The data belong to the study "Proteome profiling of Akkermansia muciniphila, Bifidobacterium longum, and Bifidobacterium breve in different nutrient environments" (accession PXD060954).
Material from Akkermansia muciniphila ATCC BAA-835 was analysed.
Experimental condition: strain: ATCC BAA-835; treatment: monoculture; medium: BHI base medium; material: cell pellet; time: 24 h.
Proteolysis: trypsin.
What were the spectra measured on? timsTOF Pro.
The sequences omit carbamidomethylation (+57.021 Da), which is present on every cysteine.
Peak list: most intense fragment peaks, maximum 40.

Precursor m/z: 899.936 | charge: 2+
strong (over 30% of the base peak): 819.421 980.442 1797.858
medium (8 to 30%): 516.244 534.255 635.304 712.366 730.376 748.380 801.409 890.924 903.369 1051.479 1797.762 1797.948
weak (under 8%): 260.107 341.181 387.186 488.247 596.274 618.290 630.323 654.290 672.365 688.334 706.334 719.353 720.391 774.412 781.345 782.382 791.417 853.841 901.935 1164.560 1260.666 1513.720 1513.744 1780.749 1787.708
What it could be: {"GVETFTLAPAGTSSSMSR": "90%"}
Monoisotopic mass: 1797.8567 Da
Share of listed intensity explained: 48%
Bonds covered: 7 of 17
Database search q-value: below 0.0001
Species: Akkermansia muciniphila
Measured neutral mass: 1797.857 Da
What each peak is: 387.186 -> b4; 516.244 -> b5-H2O; 534.255 -> b5; 635.304 -> b6; 654.290 -> y6; 720.391 -> a7; 730.376 -> b7-H2O; 748.380 -> b7; 801.409 -> b8-H2O; 819.421 -> b8; 890.924 -> p-H2O++; 980.442 -> y10; 1051.479 -> y11; 1164.560 -> y12; 1513.720 -> y15